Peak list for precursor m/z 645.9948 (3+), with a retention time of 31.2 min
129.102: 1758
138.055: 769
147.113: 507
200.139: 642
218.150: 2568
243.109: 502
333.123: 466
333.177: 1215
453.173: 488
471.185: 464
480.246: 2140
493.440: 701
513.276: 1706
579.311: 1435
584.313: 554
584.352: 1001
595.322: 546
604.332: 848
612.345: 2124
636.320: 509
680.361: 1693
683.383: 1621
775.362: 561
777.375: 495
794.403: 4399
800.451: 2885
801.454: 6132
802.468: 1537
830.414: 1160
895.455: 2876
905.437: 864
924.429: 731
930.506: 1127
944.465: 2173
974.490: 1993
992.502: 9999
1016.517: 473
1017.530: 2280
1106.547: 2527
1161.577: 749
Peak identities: 147.113 -> y1 +K | 218.150 -> y2 +A | 333.177 -> y3 +D | 480.246 -> y4 +F | 579.311 -> y5 +V | 680.361 -> y6 +T | 794.403 -> y7 +N | 895.455 -> y8 +T | 992.502 -> y9 +P | 1106.547 -> y10 +N | 513.276 -> b5 | 612.345 -> b6 +V | 683.383 -> b7 +A | 830.414 -> b8 +M(+15.99) | 944.465 -> b9 +N | 129.102 -> y1-H2O | 200.139 -> y2-H2O | 777.375 -> y7-NH3 | 974.490 -> y9-H2O | 595.322 -> b6-NH3 | 584.352 -> a6 | 243.109 -> int NQ | 333.123 -> int AM(+15.99)N
Candidates:
- AAKNQVAM(+15.99)NPTNTVFDAK [very strong]
Modified residues: oxidation on M8; Chemical formula: C82H134N24O28S; Theoretical neutral mass: 1934.9520 Da; Mass error: +5.4 ppm; Share of listed intensity explained: 68%; Bond coverage: 13 of 17; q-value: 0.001; From protein: Heat shock cognate 71 kDa protein (HSPA8, P11142); Taxon: Homo sapiens; Neutral mass: 1934.963 Da; Order not fixed by the main ion series: A1-Q5

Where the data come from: Taxon: Homo sapiens. Conditions of this sample: strain: C1R.B*35:01; material: B-lymphoblastoid cells; genotype: transfected with HLA-B*35:01; treatment: uninfected; extract: HLA class I peptides immunopurified with W6/32 antibody; fraction: pool 6. No protease digestion was performed before the peptides were measured. Spectra from Q Exactive.